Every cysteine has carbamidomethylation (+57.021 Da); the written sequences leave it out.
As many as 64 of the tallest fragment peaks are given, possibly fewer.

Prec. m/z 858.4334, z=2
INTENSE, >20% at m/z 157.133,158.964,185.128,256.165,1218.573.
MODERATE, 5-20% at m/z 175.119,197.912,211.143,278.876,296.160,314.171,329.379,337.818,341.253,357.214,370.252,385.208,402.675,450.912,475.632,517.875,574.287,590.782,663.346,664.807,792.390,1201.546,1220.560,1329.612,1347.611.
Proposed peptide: ALAIEPNNTEAW[+31.9898]NLK
Assignment confidence: 40%
Runners-up: anything else (prob. 60%)
Neutral mass: 1714.852 Da
Peak assignments: 1218.573 [y_10+], 256.165 [b_3+], 185.128 [b_2+], 157.133 [a_2+], 1201.546 [y_10-NH3+], 314.171 [AIE internal], 1329.612 [y_11-H2O+], 792.390 [y_6+], 1347.611 [y_11+], 296.160 [AIE-H2O internal], 663.346 [y_5+], 357.214 [y_3-NH3+]

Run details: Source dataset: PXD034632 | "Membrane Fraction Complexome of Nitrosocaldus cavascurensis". The sample was sourced from Candidatus Nitrosocaldus cavascurensis. Experimental condition: material: cell membrane fraction; medium: freshwater medium with 1 mM ammonium chloride and 1 mM pyruvate; setting: bioreactor batch culture at 68 °C, pH 7.0; extract: n-dodecyl-beta-D-maltoside solubilized membrane proteins, blue-native PAGE gel bands. Digested with trypsin. The mass spectrometer was Q Exactive HF. Peaks come from MaxQuant's processed lists, in which most multiply charged fragments are given as 1+.